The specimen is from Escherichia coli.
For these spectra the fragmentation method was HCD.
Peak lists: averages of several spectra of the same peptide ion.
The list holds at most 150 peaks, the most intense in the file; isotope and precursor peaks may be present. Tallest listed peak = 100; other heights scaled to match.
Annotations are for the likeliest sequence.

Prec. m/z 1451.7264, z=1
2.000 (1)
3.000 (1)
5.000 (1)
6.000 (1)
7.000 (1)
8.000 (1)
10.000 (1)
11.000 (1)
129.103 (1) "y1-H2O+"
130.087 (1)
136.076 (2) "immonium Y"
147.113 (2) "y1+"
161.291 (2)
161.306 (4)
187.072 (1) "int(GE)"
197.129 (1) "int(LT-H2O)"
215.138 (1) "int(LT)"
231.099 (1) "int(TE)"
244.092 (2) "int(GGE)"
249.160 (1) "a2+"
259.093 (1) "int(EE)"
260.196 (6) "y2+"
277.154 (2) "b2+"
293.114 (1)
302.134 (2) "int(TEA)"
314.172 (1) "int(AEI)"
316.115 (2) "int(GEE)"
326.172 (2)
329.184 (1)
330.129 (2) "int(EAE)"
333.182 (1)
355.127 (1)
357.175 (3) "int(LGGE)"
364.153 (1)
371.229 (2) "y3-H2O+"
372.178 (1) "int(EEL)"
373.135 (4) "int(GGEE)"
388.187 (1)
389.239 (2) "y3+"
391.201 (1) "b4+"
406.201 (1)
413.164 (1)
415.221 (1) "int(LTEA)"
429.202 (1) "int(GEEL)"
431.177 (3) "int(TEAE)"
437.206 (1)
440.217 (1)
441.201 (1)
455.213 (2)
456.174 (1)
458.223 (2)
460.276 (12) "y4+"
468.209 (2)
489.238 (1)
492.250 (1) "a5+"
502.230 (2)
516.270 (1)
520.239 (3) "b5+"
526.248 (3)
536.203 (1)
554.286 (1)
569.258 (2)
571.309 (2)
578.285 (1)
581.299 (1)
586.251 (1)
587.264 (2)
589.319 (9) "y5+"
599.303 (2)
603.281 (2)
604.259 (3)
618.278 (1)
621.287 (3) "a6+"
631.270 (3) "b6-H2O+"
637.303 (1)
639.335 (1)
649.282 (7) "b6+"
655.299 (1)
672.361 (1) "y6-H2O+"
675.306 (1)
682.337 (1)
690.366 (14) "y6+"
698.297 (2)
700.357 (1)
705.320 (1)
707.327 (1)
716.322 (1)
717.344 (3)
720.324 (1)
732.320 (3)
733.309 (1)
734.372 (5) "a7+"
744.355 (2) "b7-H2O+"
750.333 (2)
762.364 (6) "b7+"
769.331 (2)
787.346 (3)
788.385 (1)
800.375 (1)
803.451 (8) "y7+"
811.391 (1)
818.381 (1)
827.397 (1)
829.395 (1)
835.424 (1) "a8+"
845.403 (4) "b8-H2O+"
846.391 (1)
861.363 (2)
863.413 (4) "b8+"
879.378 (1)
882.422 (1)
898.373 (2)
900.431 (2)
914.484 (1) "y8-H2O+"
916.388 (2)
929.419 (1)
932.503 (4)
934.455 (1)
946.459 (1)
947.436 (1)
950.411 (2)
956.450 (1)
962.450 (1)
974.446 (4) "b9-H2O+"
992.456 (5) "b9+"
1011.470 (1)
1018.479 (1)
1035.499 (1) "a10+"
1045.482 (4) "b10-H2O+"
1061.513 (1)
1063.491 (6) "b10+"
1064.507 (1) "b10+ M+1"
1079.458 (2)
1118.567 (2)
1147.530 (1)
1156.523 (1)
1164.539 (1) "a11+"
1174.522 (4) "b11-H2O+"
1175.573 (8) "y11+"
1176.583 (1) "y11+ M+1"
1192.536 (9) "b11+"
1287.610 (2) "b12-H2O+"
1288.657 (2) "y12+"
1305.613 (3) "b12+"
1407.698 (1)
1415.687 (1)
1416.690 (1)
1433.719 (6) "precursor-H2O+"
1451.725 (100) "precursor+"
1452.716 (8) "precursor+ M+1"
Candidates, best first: {"YLGGEELTEAEIK": "almost certain, 99%"}
Modified residues: none; Formula: C64H102N14O24; Calculated monoisotopic mass: 1450.7191 Da; Matched intensity: 73%; Protein: Elongation factor G (fusA, P0A6M8); Protein positions: 237-249; Order taken from the database: none